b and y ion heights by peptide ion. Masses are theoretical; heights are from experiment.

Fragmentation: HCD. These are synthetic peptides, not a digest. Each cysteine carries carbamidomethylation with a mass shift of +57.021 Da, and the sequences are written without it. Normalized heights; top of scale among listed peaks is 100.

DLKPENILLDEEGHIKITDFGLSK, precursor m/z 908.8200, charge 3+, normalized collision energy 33
147.113 23 y_1
229.118 12 b_2
234.145 65 y_2
347.229 16 y_3
357.213 9 b_3
404.250 29 y_4
551.319 88 y_5
583.309 5 b_5
629.861 7 y_11++
658.372 11 y_12++
666.346 15 y_6
697.352 4 b_6
705.362 3 b_12++
722.893 7 y_13++
767.393 35 y_7
787.415 14 y_14++
802.402 8 b_14++
810.436 8 b_7
844.928 11 y_15++
880.477 35 y_8
901.470 18 y_16++
922.991 3 b_16++
923.520 9 b_8
958.012 22 y_17++
1008.572 53 y_9
1014.554 12 y_18++
1071.576 14 y_19++
1121.656 21 y_10
1136.097 6 y_20++
1151.631 5 b_10
1184.623 100 y_21++
1258.715 5 y_11
1280.673 4 b_11
1315.737 18 y_12
1444.779 8 y_13
1466.737 4 b_13
1573.822 9 y_14
1688.849 15 y_15
1801.933 10 y_16
1915.017 7 y_17

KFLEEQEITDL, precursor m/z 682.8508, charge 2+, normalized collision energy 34
132.102 48 y_1
247.129 100 y_2
276.171 9 b_2
348.177 27 y_3
388.203 8 b_6++
389.255 21 b_3
452.724 6 b_7++
461.261 3 y_4
518.297 20 b_4
559.790 13 b_9++
647.340 25 b_5
775.398 31 b_6
904.441 100 b_7
1017.525 35 b_8
1118.573 11 b_9
1233.600 12 b_10

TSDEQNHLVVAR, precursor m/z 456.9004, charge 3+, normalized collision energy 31
175.119 21 y_1
189.087 22 b_2
246.156 8 y_2
304.114 2 b_3
345.224 19 y_3
347.722 5 y_6++
404.743 8 y_7++
406.662 2 b_7++
444.293 33 y_4
468.772 10 y_8++
533.294 30 y_9++
557.377 23 y_5
590.807 100 y_10++
634.323 82 y_11++
694.436 11 y_6
808.479 8 y_7
936.537 3 y_8

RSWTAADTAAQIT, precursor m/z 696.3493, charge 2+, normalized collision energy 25
120.066 4 y_1
233.150 38 y_2
361.208 9 y_3
394.688 1 b_7++
430.220 3 b_3
432.245 3 y_4
445.212 19 b_8++
480.730 56 b_9++
503.282 2 y_5
516.249 74 b_10++
531.267 4 b_4
580.278 49 b_11++
602.305 7 b_5
636.820 40 b_12++
673.342 12 b_6
788.369 12 b_7
889.416 14 b_8
960.453 37 b_9
1031.490 37 b_10
1159.549 100 b_11

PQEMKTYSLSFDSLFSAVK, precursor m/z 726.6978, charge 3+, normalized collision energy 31
147.113 44 y_1
226.119 66 b_2
246.181 16 y_2
317.218 14 y_3
355.161 30 b_3
404.250 39 y_4
439.707 10 b_7++
486.202 19 b_4
539.766 10 b_9++
551.319 40 y_5
583.282 16 b_10++
614.297 19 b_5
664.403 15 y_6
714.329 13 b_12++
715.344 23 b_6
751.435 62 y_7
866.462 100 y_8
965.440 15 b_8
976.987 18 y_17++
1013.530 69 y_9
1041.017 15 y_18++
1078.524 16 b_9
1100.562 100 y_10
1300.678 21 y_12

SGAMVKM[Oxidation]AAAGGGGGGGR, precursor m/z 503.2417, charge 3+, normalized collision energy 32
145.061 13 b_2
173.595 1 y_4++
175.119 3 y_1
202.106 5 y_5++
216.098 21 b_3
230.617 9 y_6++
232.140 1 y_2
259.128 6 y_7++
287.638 5 y_8++
289.162 5 y_3
323.157 4 y_9++
346.183 19 y_4
347.138 10 b_4
361.172 9 b_7++
396.691 13 b_8++
403.205 28 y_5
432.209 6 b_9++
446.207 12 b_5
460.226 36 y_6
467.728 1 b_10++
496.239 1 b_11++
517.248 43 y_7
524.749 1 b_12++
531.759 8 y_13++
574.269 100 y_8
581.293 6 y_14++
645.306 68 y_9
646.814 5 y_15++
682.332 1 y_16++
710.843 1 y_17++
716.343 7 y_10
721.337 8 b_7
787.381 6 y_11
792.374 20 b_8
863.411 14 b_9
934.448 6 b_10
991.470 1 b_11

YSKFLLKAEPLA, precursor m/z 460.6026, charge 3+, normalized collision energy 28
203.139 5 y_2
251.103 11 b_2
300.192 3 y_3
320.179 1 b_5++
376.721 1 b_6++
379.198 7 b_3
440.768 1 b_7++
476.287 5 b_8++
526.266 10 b_4
540.808 82 b_9++
589.334 100 b_10++
628.366 1 y_6
639.350 11 b_5
645.876 16 b_11++
752.434 13 b_6
880.529 3 b_7
1080.609 5 b_9

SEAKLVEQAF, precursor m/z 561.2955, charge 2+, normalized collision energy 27
166.086 100 y_1
217.082 47 b_2
237.123 58 y_2
288.119 8 b_3
365.182 5 y_3
379.208 8 b_7++
416.214 7 b_4
443.237 55 b_8++
478.756 14 b_9++
494.225 7 y_4
529.298 17 b_5
593.293 2 y_5
628.366 38 b_6
757.409 44 b_7
834.472 7 y_7
885.468 55 b_8
905.509 25 y_8
956.505 45 b_9

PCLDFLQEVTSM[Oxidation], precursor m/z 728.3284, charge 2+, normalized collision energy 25
166.053 72 y_1
253.085 100 y_2
258.091 7 b_2
354.133 98 y_3
371.175 10 b_3
453.201 30 y_4
486.202 31 b_4
582.244 23 y_5
633.270 23 b_5
710.303 30 y_6
746.354 33 b_6
823.387 7 y_7
874.413 31 b_7
970.455 1 y_8
1003.455 40 b_8
1102.524 49 b_9
1203.571 20 b_10
1290.604 5 b_11